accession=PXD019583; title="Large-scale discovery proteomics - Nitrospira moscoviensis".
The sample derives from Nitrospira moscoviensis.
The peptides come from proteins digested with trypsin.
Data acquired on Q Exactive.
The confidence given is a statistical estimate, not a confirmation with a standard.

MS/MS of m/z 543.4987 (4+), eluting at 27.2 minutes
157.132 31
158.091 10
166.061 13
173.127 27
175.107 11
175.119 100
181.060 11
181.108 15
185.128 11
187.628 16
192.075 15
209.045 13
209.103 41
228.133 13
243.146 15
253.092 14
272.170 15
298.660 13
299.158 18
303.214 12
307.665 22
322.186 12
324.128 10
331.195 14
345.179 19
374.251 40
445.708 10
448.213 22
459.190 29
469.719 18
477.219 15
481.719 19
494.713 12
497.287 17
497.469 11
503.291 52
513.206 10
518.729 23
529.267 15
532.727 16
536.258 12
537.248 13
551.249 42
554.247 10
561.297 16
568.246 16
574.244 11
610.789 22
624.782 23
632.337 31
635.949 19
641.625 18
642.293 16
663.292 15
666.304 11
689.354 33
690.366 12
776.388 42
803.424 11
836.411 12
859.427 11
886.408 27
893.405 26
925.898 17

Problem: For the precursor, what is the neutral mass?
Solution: Result 2169.966 Da; calc: (m/z − 1.00728) × 4.

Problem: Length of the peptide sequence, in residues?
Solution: 18 residues long.

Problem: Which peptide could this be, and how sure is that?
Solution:
#1 IAHDTERDYFM(+15.99)SGEEAKR	firm, 99%

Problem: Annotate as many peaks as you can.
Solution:
mz,ion
157.132,a2
158.091,y1-NH3
175.119,y1
181.108,internal AH-CO
185.128,b2
187.628,y3++
209.103,internal AH
243.146,y4-H2O++
253.092,internal HD
303.214,y2
307.665,y5-H2O++
322.186,b3
324.128,internal AHD
345.179,y6++
374.251,y3
469.719,b8++
497.469,y16++++
503.291,y4
551.249,b9++
624.782,b10++
632.337,y5
689.354,y6
776.388,y7
859.427,y8-CH4SO